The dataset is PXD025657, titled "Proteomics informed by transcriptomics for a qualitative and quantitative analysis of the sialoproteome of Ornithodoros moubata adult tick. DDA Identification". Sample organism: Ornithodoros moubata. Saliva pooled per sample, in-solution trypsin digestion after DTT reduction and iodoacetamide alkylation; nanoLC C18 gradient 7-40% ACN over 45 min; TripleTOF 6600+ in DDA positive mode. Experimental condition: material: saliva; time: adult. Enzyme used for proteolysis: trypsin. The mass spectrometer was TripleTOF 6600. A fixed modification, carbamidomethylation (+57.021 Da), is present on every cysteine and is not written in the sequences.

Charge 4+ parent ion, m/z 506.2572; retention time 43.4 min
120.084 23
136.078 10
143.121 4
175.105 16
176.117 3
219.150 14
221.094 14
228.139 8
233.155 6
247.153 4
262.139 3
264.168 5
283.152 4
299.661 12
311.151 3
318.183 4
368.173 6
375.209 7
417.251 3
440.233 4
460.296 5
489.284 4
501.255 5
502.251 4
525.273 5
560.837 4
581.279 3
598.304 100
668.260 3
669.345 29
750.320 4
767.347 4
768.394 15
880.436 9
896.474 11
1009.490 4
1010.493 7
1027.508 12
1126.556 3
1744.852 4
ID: VFYDGQGIFVQVAPYYR
Match confidence: near certain
Could also be: none
Mods: none
Chemical formula: C98H136N22O25
Calculated monoisotopic mass: 2021.0047 Da
Precursor error: -2.5 ppm
Explained intensity: 73%
Protein: Vitellogenin-1 (A0A1Z5LIL2)
Location: 1079-1095
Species: Ornithodoros moubata
Order not shown by the fragments: V1-G7, Y15-R17
Assignments:
120.084 23 Imm-F
136.078 10 Imm-Y
143.121 4 unknown
175.105 16 unknown
176.117 3 unknown
219.150 14 a2
221.094 14 unknown
228.139 8 int(VQ)
233.155 6 unknown
247.153 4 unknown
262.139 3 unknown
264.168 5 unknown
283.152 4 unknown
299.661 12 y4++
311.151 3 unknown
318.183 4 unknown
368.173 6 unknown
375.209 7 int(FVQ)
417.251 3 unknown
440.233 4 y7-NH3++
460.296 5 unknown
489.284 4 unknown
501.255 5 y3
502.251 4 unknown
525.273 5 unknown
560.837 4 unknown
581.279 3 y4-NH3
598.304 100 y4
668.260 3 unknown
669.345 29 y5
750.320 4 b7-NH3
767.347 4 b7
768.394 15 y6
880.436 9 b8
896.474 11 y7
1009.490 4 b9-H2O
1010.493 7 b9-NH3
1027.508 12 b9
1126.556 3 b10
1744.852 4 unknown